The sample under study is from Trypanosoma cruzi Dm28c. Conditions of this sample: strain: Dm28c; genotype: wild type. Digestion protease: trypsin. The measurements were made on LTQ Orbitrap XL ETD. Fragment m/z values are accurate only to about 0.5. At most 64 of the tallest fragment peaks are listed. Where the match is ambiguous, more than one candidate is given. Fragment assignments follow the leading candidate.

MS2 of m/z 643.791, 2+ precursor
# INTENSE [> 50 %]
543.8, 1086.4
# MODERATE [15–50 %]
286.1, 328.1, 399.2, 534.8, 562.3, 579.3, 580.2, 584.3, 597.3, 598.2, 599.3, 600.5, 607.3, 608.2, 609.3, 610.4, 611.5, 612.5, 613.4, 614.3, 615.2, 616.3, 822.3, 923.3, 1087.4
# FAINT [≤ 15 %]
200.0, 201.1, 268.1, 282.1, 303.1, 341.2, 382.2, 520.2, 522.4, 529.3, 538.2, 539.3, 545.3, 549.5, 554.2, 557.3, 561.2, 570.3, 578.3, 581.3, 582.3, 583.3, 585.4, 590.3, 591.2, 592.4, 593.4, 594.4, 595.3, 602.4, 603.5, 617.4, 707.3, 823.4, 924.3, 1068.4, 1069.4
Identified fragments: [(578.3, "y5"), (707.3, "y6 +E"), (822.3, "y7 +D"), (923.3, "y8 +T"), (1086.4, "y9 +Y"), (543.8, "y9 2+"), (201.1, "b2 +TV"), (580.2, "b5 +YTD"), (561.2, "y5-NH3"), (1068.4, "y9-H2O"), (534.8, "y9-H2O 2+"), (562.3, "b5-H2O"), (823.4, "y7 13C"), (1069.4, "y9-H2O 13C"), (1087.4, "y9 13C")]
Leading candidate: TVYTDETNSEK
Probability: 99%
Monoisotopic mass: 1285.5674 Da
Explained intensity: 36%
Bond coverage: 5 of 10
Stretches of unproven order: T1-V2, T7-K11